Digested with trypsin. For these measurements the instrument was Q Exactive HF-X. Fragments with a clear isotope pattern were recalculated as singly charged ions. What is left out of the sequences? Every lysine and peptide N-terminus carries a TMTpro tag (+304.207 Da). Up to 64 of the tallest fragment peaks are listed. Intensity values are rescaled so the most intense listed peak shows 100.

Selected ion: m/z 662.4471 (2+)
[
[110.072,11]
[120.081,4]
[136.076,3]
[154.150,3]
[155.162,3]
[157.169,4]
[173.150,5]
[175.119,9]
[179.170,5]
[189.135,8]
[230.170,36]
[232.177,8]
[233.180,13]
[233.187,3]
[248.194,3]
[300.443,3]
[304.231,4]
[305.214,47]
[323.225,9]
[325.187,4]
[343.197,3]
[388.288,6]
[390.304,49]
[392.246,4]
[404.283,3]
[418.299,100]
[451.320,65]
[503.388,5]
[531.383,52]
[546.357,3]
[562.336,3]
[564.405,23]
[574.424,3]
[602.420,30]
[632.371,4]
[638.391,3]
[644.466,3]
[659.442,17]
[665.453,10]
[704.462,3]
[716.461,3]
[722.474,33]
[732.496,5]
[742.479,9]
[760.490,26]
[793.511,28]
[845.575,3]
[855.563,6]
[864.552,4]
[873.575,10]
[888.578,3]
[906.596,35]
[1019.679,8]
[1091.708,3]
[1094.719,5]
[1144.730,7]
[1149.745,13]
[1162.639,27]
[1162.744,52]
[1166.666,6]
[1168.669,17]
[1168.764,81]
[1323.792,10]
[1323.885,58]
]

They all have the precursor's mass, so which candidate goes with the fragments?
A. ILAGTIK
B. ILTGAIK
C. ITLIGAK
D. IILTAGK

Pick A, ILAGTIK. The b and y ions that match come to 12 for A, 8 for B, 4 for C and 7 for D.

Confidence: 99%
Assignments: 305.21 -> cleaved tag; 343.20 -> internal LAGT; 390.30 -> a1; 418.30 -> b1; 451.32 -> y1; 503.39 -> a2; 531.38 -> b2; 564.41 -> y2; 574.42 -> a3; 602.42 -> b3; 659.44 -> b4; 665.45 -> y3; 704.46 -> y4-H2O; 722.47 -> y4; 732.50 -> a5; 742.48 -> b5-H2O; 760.49 -> b5; 793.51 -> y5; 845.58 -> a6; 855.56 -> b6-H2O; 873.58 -> b6; 888.58 -> y6-H2O; 906.60 -> y6; 1323.89 -> parent